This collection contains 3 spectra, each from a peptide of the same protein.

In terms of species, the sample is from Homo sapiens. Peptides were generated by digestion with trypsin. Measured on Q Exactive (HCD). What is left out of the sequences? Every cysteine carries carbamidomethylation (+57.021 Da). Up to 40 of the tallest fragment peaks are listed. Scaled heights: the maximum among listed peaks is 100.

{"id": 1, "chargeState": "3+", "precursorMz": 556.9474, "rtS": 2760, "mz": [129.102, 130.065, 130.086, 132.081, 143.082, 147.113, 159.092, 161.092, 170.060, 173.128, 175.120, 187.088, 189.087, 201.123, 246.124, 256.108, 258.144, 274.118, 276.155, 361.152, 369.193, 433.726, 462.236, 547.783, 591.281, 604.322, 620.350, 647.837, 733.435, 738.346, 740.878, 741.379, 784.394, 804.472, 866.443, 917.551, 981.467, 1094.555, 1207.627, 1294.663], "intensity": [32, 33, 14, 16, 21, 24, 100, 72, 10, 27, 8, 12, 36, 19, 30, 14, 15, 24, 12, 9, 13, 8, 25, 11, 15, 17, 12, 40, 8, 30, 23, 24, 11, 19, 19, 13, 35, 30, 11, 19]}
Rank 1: TSWSLLDKFEWEK
Posterior probability: 99%
Peak assignments: y(1)-H2O at 129.10; y(1)-NH3 at 130.09; y(1) at 147.11; immonium W at 159.09; a(2) at 161.09; int. SL-CO at 173.13; b(2) at 189.09; int. SL at 201.12; int. SW-CO at 246.12; int. SW-H2O at 256.11; y(2)-H2O at 258.14; int. SW at 274.12; y(2) at 276.16; int. SWS at 361.15; y(6)(2+) at 433.73; y(3) at 462.24; y(8)(2+) at 547.78; y(4) at 591.28; y(9)(2+) at 604.32; y(10)(2+) at 647.84; y(5) at 738.35; y(11)(2+) at 740.88; y(11)(2+) isotope at 741.38; y(12)(2+) at 784.39; y(6) at 866.44; y(7) at 981.47; y(8) at 1094.56; y(9) at 1207.63; y(10) at 1294.66

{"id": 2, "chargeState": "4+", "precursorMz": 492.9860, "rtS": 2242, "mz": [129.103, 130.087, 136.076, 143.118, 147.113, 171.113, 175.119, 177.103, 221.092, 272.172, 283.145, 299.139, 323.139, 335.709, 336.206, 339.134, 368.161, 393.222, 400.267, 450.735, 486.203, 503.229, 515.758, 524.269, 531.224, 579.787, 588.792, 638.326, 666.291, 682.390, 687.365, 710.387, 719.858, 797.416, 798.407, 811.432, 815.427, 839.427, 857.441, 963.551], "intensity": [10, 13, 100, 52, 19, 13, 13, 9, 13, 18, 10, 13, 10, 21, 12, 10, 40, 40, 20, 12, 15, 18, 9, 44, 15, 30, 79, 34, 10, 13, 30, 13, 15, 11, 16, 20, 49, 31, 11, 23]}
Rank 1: YGFYYVEFN[Deamidated]DRNKPR
Posterior probability: 98%
Peak assignments: immonium Y at 136.08; y(1) at 175.12; b(2) at 221.09; y(2) at 272.17; y(5)(2+) at 335.71; b(3) at 368.16; y(6)(2+) at 393.22; y(3) at 400.27; y(7)(2+) at 450.74; a(4) at 503.23; y(8)-NH3(2+) at 515.76; y(8)(2+) at 524.27; b(4) at 531.22; y(9)-H2O(2+) at 579.79; y(9)(2+) at 588.79; y(10)(2+) at 638.33; y(11)(2+) at 719.86

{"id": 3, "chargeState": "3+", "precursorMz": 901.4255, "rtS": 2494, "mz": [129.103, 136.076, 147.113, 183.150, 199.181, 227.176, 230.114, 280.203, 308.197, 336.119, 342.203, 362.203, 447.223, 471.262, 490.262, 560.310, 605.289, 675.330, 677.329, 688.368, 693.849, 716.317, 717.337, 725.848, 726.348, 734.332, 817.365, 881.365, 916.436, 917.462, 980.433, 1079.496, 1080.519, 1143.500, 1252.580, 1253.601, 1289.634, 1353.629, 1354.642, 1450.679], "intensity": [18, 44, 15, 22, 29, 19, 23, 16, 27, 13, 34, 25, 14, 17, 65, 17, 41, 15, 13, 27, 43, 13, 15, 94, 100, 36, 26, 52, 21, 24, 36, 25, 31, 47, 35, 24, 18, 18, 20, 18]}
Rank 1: LLN[Deamidated]FAQTQYGDPPIYVM[Oxidation]EN[Deamidated]GASQK
Posterior probability: 98%
Peak assignments: y(1)-H2O at 129.10; immonium Y at 136.08; y(1) at 147.11; a(2) at 199.18; b(2) at 227.18; int. QT at 230.11; int. PPI at 308.20; int. YGD at 336.12; b(3) at 342.20; y(3) at 362.20; int. LN[Deamidated]FA at 447.22; b(4)-H2O at 471.26; y(5) at 490.26; b(5) at 560.31; y(6) at 605.29; y(12)(2+) at 677.33; b(6) at 688.37; y(13)-CH4SO(2+) at 693.85; y(7)-H2O at 716.32; y(13)-NH3(2+) at 717.34; y(13)(2+) at 725.85; y(13)(2+) isotope at 726.35; y(7) at 734.33; y(8)-CH4SO at 817.37; y(8) at 881.37; y(9)-CH4SO at 916.44; b(8) at 917.46; y(9) at 980.43; y(10)-CH4SO at 1079.50; y(10) at 1143.50; b(11) at 1252.58; y(12)-CH4SO at 1289.63; y(12) at 1353.63; y(12) isotope at 1354.64; y(13) at 1450.68

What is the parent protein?
Lactase-like protein (LCTL, Q6UWM7).

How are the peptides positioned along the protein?
LLNFAQTQYGDPPIYVMENGASQK (394-417), TSWSLLDKFEWEK (453-465), YGFYYVEFNDRNKPR (471-485).

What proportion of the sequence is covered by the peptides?
9% of the sequence (52 out of 567 residues).